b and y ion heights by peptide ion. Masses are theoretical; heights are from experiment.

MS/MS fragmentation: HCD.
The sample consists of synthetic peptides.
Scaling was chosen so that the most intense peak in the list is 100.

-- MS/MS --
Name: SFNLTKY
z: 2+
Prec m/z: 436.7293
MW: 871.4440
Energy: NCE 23
182.081[21%][y1] 235.108[41%][b2] 310.176[31%][y2] 319.679[2%][y5++] 349.151[14%][b3] 393.213[7%][y6++]
411.224[33%][y3] 462.235[4%][b4] 524.308[22%][y4] 563.282[4%][b5] 638.351[100%][y5] 691.377[1%][b6]
785.419[4%][y6]

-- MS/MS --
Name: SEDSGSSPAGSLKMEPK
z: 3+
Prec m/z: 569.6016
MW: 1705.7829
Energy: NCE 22
147.113[1%][y1] 217.082[39%][b2] 244.166[6%][y2] 332.109[14%][b3] 419.141[6%][b4] 476.162[1%][b5]
504.249[1%][y4] 529.289[8%][y10++] 572.805[10%][y11++] 616.321[13%][y12++] 644.832[31%][y13++] 688.348[33%][y14++]
732.320[2%][b15++] 745.861[100%][y15++] 810.383[1%][y16++] 1057.571[1%][y10]

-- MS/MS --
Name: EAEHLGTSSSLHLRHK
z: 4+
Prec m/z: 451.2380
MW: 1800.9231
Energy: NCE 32
147.113[29%][y1] 201.087[10%][b2] 284.172[18%][y2] 345.712[43%][y5++] 402.254[24%][y6++] 440.273[25%][y3]
445.770[55%][y7++] 489.286[85%][y8++] 491.608[8%][y13+++] 532.802[100%][y9++] 553.357[57%][y4] 558.301[4%][y15+++]
583.325[17%][y10++] 611.836[34%][y11++] 668.378[19%][y12++] 690.416[55%][y5] 890.532[5%][y7] 977.564[5%][y8]
1064.596[4%][y9]

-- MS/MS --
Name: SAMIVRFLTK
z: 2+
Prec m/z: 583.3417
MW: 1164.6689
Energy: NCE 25
147.113[38%][y1] 159.076[20%][b2] 248.160[59%][y2] 290.117[45%][b3] 329.689[2%][b6++] 361.245[5%][y3]
382.245[1%][y6++] 403.201[19%][b4] 403.223[2%][b7++] 438.787[17%][y7++] 459.765[2%][b8++] 502.269[4%][b5]
504.307[100%][y8++] 508.313[10%][y4] 510.289[7%][b9++] 539.826[21%][y9++] 658.370[12%][b6] 664.414[21%][y5]
763.482[61%][y6] 805.439[11%][b7] 876.567[38%][y7] 918.523[57%][b8] 1007.607[24%][y8] 1019.571[44%][b9]
1078.644[1%][y9]

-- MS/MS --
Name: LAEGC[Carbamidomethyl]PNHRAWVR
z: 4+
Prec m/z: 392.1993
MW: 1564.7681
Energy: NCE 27
175.119[6%][y1] 185.128[7%][b2] 274.187[1%][y2] 275.493[1%][y6+++] 314.171[1%][b3] 344.206[3%][y5++]
345.858[8%][y8+++] 371.193[1%][b4] 399.202[4%][y9+++] 412.736[8%][y6++] 418.209[5%][y10+++] 460.267[1%][y3]
461.223[5%][y11+++] 464.559[1%][b12+++] 469.757[8%][y7++] 484.902[6%][y12+++] 518.283[96%][y8++] 531.304[4%][y4]
598.299[10%][y9++] 626.809[100%][y10++] 691.331[16%][y11++] 696.336[1%][b12++]

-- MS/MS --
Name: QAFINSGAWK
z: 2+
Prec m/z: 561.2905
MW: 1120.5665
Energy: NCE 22
147.113[17%][y1] 200.103[33%][b2] 333.192[17%][y2] 347.171[12%][b3] 388.208[10%][y7++] 460.255[6%][b4]
461.251[14%][y4] 461.743[20%][y8++] 548.283[36%][y5] 661.330[12%][b6] 662.326[100%][y6] 775.410[34%][y7]
922.478[38%][y8]

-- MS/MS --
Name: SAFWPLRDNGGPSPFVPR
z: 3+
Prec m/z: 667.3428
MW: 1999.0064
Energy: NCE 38
159.076[9%][b2] 175.119[13%][y1] 186.124[1%][y3++] 272.172[16%][y2] 308.184[5%][y5++] 371.240[3%][y3]
487.248[2%][b8++] 492.224[3%][b4] 518.309[6%][y4] 589.277[1%][b5] 615.361[23%][y5] 649.834[4%][y12++]
702.393[5%][y6] 706.376[3%][y13++] 754.902[100%][y14++] 799.446[9%][y7] 847.942[26%][y15++] 856.468[3%][y8]
913.489[6%][y9] 921.476[10%][y16++] 1027.532[8%][y10] 1142.559[5%][y11] 1201.575[2%][b11]

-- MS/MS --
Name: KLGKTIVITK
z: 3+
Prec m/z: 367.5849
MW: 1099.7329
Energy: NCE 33
147.113[51%][y1] 230.660[1%][y4++] 242.186[4%][b2] 248.160[100%][y2] 264.679[1%][b5++] 287.202[1%][y5++]
299.208[17%][b3] 321.221[1%][b6++] 361.245[41%][y3] 370.755[1%][b7++] 401.773[3%][y7++] 427.297[16%][b8++]
427.303[16%][b4] 430.284[4%][y8++] 460.313[40%][y4] 477.821[2%][b9++] 486.826[3%][y9++] 528.350[6%][b5]
573.397[16%][y5] 641.434[4%][b6] 674.445[13%][y6] 740.503[3%][b7] 802.540[1%][y7] 859.561[3%][y8]

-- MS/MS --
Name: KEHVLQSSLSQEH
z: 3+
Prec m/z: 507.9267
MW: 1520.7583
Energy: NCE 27
156.077[33%][y1] 198.106[1%][b3++] 247.640[4%][b4++] 250.609[4%][y4++] 258.145[2%][b2] 285.119[13%][y2]
304.182[19%][b5++] 307.151[9%][y5++] 350.667[5%][y6++] 368.211[56%][b6++] 395.204[13%][b3] 411.727[33%][b7++]
413.178[9%][y3] 455.243[31%][b8++] 458.212[16%][y8++] 494.272[36%][b4] 500.210[100%][y4] 511.785[14%][b9++]
514.754[6%][y9++] 555.301[5%][b10++] 607.356[29%][b5] 613.294[42%][y5] 619.330[2%][b11++] 632.818[3%][y11++]
683.852[6%][b12++] 697.339[2%][y12++] 700.326[30%][y6] 735.415[9%][b6] 787.358[56%][y7] 822.447[4%][b7]
909.479[6%][b8] 915.417[6%][y8] 1022.563[1%][b9] 1028.501[1%][y9] 1109.595[1%][b10]